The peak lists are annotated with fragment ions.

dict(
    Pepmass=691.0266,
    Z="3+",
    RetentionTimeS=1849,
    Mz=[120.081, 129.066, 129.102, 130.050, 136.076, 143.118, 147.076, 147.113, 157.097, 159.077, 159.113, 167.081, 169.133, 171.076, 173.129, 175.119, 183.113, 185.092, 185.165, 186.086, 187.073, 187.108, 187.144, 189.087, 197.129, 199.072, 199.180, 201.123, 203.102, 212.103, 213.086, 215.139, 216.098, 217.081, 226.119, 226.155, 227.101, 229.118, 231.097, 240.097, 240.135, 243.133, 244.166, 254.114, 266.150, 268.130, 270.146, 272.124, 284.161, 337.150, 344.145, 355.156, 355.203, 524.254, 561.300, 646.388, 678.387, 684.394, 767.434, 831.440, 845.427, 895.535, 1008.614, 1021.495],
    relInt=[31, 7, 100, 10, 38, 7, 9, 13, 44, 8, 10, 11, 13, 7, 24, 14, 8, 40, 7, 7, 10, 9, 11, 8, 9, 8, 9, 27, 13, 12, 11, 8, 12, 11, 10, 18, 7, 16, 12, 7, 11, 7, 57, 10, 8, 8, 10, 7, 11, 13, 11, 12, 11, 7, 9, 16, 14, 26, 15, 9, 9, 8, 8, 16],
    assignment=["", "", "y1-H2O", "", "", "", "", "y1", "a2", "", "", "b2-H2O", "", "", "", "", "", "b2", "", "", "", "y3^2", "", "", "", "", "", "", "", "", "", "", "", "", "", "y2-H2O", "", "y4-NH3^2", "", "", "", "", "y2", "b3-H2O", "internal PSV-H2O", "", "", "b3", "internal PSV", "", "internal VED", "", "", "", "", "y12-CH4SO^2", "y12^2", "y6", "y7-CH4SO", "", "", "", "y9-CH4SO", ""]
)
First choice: SPSTVEDPSVLKM[+15.9949]PLTEPK
Confidence: very likely
Elemental formula: C90H151N21O32S
Bonds covered: 7 of 18
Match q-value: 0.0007
Precursor neutral mass: 2070.058 Da
Stretches of unproven order: S1-P2, T4-D7, P8-M13, P14-T16

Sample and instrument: The sample: organism: Alternaria alternata; material: resting conidia. Cleaved with trypsin. The peptides were measured on Q Exactive.